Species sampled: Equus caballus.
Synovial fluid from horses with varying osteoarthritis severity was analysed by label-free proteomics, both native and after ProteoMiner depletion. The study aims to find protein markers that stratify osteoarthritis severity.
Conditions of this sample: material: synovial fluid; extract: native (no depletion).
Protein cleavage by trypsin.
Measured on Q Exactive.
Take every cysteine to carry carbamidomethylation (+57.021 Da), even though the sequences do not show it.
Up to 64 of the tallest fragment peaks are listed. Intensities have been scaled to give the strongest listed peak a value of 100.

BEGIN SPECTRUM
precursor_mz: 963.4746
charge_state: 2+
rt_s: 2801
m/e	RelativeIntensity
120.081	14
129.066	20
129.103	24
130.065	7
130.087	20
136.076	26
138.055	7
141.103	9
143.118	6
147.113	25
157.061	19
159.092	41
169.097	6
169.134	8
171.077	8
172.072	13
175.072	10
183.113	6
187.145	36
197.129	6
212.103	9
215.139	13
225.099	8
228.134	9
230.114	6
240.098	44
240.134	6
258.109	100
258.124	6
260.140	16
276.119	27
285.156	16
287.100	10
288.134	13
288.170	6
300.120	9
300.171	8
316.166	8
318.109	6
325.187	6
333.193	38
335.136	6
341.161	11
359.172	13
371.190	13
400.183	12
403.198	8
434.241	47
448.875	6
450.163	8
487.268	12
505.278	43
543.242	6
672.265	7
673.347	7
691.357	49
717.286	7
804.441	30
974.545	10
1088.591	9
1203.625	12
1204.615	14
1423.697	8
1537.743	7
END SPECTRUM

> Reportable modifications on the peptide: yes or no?
None to report.

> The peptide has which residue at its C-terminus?
Lysine, symbol K.

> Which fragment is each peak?
y1 +K at 147.113, y2 +W at 333.193, y3 +T at 434.241, y4 +A at 505.278, y5 +W at 691.357, y6 +I at 804.441, y8 +GI at 974.545, y9 +N at 1088.591, y10 +D at 1203.625, y12 +GY at 1423.697, y13 +N at 1537.743, b2 +SS at 175.072, b3 +T at 276.119, y1-18 at 129.103, y1-17 at 130.087, y2-17 at 316.166, y4-18 at 487.268, y5-18 at 673.347, b2-18 at 157.061, b3-18 at 258.109, b4-18 at 371.190, b6-17 at 543.242, internal-NG at 172.072, internal-TL-28 at 187.145, internal-TL-18 at 197.129, internal-TL at 215.139, internal-LN at 228.134, internal-WA at 258.124, internal-TW-28 at 260.140, internal-LNG at 285.156, internal-DNG at 287.100, internal-TW at 288.134, internal-IW at 300.171, internal-NGY at 335.136, internal-WAT-18 at 341.161, internal-WAT at 359.172, internal-DNGI at 400.183, internal-NGYD at 450.163, imm. Y at 136.076, imm. W at 159.092

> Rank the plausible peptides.
1. SSTLNGYDNGIIWATWK: 99%

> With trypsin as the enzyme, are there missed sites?
None were missed.